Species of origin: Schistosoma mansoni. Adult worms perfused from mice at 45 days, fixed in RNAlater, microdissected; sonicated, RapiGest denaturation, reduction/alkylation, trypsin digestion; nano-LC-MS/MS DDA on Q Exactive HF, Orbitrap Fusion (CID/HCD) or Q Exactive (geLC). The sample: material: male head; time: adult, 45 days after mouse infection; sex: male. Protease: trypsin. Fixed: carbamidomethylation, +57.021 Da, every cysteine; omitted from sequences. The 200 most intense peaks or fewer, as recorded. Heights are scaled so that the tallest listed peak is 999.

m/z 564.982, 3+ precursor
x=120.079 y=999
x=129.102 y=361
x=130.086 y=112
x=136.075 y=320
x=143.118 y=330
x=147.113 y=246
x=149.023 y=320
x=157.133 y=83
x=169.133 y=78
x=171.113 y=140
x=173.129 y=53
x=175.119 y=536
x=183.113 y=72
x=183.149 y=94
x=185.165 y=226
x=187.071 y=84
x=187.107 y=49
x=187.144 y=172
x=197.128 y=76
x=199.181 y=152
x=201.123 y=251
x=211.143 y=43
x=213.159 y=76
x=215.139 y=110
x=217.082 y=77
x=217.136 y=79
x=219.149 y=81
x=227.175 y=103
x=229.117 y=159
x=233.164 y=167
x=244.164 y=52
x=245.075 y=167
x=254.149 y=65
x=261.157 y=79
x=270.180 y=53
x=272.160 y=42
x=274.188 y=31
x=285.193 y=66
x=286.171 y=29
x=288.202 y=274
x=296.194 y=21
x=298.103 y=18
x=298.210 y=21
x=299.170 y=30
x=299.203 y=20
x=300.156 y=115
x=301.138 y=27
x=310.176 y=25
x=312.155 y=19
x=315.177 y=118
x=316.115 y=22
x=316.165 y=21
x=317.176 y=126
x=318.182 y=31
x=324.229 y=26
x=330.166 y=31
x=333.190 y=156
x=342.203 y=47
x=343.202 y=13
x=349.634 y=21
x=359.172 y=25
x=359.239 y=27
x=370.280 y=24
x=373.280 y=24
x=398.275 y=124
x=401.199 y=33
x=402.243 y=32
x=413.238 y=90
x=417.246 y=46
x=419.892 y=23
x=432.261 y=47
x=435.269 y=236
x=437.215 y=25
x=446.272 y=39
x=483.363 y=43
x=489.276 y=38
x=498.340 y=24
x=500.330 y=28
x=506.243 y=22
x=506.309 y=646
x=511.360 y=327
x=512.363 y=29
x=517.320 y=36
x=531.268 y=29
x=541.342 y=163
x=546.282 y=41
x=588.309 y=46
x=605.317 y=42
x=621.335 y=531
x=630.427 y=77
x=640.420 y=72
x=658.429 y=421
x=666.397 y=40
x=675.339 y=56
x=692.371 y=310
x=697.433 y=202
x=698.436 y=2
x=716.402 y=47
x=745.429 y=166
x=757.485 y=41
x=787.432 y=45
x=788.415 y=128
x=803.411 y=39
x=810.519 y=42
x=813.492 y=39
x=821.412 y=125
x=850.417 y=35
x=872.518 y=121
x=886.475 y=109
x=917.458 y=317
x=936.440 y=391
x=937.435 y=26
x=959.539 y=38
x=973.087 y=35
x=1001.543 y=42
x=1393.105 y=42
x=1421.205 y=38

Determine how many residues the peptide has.
Its length is 15 residues.

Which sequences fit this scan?
1. KGVLLFVDEADAFLR | 0.99

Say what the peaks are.
120.079 is immonium F; 175.119 is y1; 185.165 is internal VL-CO; 187.071 is internal AD; 199.181 is internal LL-CO; 213.159 is internal VL; 217.082 is internal DE-CO; 227.175 is internal LL; 233.164 is internal LF-CO; 245.075 is internal DE; 261.157 is internal LF; 270.180 is internal GVL; 285.193 is b3; 288.202 is y2; 298.103 is internal DEA-H2O; 316.115 is internal DEA; 370.280 is a4; 398.275 is b4; 435.269 is y3; 483.363 is a5; 489.276 is y4-NH3; 506.309 is y4; 511.360 is b5; 512.363 is b5 13C; 621.335 is y5; 640.420 is b6-H2O; 658.429 is b6; 675.339 is y6-NH3; 692.371 is y6; 757.485 is b7; 803.411 is y7-H2O; 821.412 is y7; 872.518 is b8; 936.440 is y8; 937.435 is y8 13C

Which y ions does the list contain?
y1, y2, y3, y4, y5, y6, y7 and y8.

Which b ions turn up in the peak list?
b3, b4, b5, b6, b7 and b8.

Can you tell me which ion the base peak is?
m/z 120.079 represents immonium F, namely the immonium ion of phenylalanine.